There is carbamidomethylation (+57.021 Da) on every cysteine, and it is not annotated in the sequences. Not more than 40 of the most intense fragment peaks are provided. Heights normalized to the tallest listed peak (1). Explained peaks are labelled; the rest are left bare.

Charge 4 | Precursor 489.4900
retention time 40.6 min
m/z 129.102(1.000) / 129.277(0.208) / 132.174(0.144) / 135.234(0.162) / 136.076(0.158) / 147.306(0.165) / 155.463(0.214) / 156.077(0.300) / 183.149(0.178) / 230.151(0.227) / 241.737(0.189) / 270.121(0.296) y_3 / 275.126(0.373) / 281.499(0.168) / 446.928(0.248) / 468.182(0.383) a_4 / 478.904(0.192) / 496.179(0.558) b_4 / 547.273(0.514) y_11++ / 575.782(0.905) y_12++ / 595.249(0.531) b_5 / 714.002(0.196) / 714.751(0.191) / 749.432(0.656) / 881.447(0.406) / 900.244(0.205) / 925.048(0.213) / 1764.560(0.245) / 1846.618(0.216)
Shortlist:
- DENHVPLGPTERTPAAHGG [highly likely, 90%]
Calculated mass: 1953.9293 Da; Precursor error: +0.8 ppm; Matched intensity: 34%; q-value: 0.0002; Taxon: Trichoplusia ni; Order not shown by the fragments: D1-H4, P6-L7, P9-A16, H17-G19

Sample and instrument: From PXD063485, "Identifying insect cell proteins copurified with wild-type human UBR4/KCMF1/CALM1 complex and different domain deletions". Sample source (organism): Trichoplusia ni. Conditions of this sample: strain: High Five cells; material: purified recombinant human UBR4/KCMF1/CALM1 complex with copurified insect proteins; extract: HisTrap affinity and size-exclusion purification. Proteolysis: Asp-N. The mass spectrometer used was Orbitrap Exploris 480, with HCD as the fragmentation method.